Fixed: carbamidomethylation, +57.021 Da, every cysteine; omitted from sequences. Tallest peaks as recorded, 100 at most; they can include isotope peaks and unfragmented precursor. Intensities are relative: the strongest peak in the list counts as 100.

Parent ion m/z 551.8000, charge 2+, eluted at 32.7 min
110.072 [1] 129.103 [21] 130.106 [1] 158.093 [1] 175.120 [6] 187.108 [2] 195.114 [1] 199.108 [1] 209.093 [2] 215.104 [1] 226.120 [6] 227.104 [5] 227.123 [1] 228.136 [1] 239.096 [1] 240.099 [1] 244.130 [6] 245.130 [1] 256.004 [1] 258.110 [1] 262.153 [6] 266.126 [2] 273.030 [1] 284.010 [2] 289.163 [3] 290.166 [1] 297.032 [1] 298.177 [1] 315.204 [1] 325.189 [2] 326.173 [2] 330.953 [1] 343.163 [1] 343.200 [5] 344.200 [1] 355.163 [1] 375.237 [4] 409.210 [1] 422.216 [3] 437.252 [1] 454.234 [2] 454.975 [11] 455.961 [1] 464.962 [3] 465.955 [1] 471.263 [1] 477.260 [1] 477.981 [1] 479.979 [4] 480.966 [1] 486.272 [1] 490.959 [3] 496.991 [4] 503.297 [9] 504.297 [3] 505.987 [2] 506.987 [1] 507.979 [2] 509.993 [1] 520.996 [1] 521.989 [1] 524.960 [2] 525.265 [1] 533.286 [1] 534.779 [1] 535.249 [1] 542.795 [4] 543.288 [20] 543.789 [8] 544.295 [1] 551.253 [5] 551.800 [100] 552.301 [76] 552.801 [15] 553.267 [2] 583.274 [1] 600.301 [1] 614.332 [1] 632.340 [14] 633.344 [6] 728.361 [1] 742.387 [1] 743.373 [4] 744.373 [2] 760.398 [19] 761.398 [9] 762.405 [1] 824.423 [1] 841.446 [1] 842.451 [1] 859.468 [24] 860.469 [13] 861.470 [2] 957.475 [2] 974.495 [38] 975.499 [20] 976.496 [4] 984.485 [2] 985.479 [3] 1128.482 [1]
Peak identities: 175.120 is y1; 262.153 is y2; 375.237 is y3; 503.297 is y4; 632.340 is y5; 760.398 is y6; 859.468 is y7; 974.495 is y8; 244.130 is b2; 343.200 is b3; 471.263 is b4; 600.301 is b5; 728.361 is b6; 841.446 is b7; 158.093 is y1-17; 486.272 is y4-17; 614.332 is y5-18; 742.387 is y6-18; 743.373 is y6-17; 957.475 is y8-17; 226.120 is b2-18; 227.104 is b2-17; 325.189 is b3-18; 326.173 is b3-17; 454.234 is b4-17; 583.274 is b5-17; 824.423 is b7-17; 315.204 is a3; 542.795 is p-18^2; 543.288 is p-17^2; 551.800 is p^2; 187.108 is internal DV-28; 215.104 is internal DV; 228.136 is internal VQ; 240.099 is internal QE-18; 258.110 is internal QE; 343.163 is internal DVQ; 227.123 is b2-18 isotope; 344.200 is b3 isotope; 504.297 is y4 isotope; 543.789 is p-17^2 isotope; 544.295 is p-17^2 2nd isotope; 552.301 is p^2 isotope; 552.801 is p^2 2nd isotope; 633.344 is y5 isotope; 744.373 is y6-17 isotope; 761.398 is y6 isotope; 762.405 is y6 2nd isotope; 860.469 is y7 isotope; 861.470 is y7 2nd isotope; 975.499 is y8 isotope; 976.496 is y8 2nd isotope
Top hit: KDVQEQLSR [very strong]
Mods: none
Chemical formula: C45H79N15O17
Calculated mass: 1101.5778 Da
Precursor error: +6.9 ppm
Matched intensity: 82%
Backbone bonds with an ion: 8 of 8
Organism: Homo sapiens
Observed mass: 1101.585 Da
Residues whose order the peaks leave open: none

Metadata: The biological source of the sample is Homo sapiens. Note that fragmentation was by HCD.